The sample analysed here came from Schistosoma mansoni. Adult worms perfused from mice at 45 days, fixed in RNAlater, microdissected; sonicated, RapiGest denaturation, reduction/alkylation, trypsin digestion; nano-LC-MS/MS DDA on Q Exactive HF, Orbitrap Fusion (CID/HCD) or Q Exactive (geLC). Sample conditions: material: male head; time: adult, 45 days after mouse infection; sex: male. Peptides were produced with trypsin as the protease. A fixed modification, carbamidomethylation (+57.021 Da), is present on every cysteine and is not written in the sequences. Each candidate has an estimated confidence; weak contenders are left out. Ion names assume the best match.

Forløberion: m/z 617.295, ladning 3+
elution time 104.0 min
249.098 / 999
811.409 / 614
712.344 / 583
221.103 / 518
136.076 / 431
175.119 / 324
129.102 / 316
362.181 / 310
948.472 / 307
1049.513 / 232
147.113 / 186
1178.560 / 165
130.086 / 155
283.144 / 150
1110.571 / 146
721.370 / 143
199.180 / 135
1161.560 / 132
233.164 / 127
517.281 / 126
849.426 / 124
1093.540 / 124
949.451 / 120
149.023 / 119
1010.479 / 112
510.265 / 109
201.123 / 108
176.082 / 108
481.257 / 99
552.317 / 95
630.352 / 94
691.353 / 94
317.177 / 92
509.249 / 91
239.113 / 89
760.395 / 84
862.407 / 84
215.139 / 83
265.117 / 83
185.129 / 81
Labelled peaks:
mz,ion
175.12,y1
552.32,y4
712.34,y5
811.41,y6
948.47,y7
1049.51,y8
1178.56,y9
249.10,b2
362.18,b3
509.25,b4
221.10,a2
481.26,a4
215.14,int TI
239.11,int TH
136.08,immonium Y
Likeliest peptide: [Gln->pyro-Glu]-QHLFYETHVCTIYR
Certainty: 0.99
Modifications: cyclisation to pyroglutamate on the N-terminus | Molecular formula: C85H120N22O23S | Calculated mass: 1848.8617 Da | Species: Schistosoma mansoni | Measured neutral mass: 1848.863 Da | Order taken from the database: Q1-H2, T11-Y13